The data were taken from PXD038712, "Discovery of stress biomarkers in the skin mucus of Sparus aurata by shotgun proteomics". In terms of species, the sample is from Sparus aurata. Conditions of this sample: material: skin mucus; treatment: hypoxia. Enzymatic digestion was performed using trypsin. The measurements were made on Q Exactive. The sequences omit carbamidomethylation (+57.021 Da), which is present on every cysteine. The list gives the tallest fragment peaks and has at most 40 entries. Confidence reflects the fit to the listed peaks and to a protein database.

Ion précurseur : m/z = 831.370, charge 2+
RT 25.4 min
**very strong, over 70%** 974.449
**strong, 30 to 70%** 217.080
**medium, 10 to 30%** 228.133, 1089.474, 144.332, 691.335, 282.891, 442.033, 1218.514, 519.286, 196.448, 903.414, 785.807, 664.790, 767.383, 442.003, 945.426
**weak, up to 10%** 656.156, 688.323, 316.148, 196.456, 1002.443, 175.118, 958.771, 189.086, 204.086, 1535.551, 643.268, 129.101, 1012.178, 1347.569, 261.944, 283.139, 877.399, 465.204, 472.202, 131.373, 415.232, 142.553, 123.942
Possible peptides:
1) SEVQEDPGEGDGSTVR	99%
Modifications: none; Monoisotopic mass: 1660.7176 Da; Intensity explained: 52%; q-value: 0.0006; From protein: E3 ubiquitin-protein ligase pellino homolog 2-like (LOC115574323, A0A671YNX0); Species: Sparus aurata; Order not shown by the fragments: S1-E2, G8-E9, G10-D11, G12-V15
Ions assigned:
175.118,y1
189.086,a2
217.080,b2
228.133,int(VQ)
316.148,b3
472.202,int(VQED)
519.286,y5
664.790,y13-H2O++
691.335,y7
877.399,y9
974.449,y10
1089.474,y11
1218.514,y12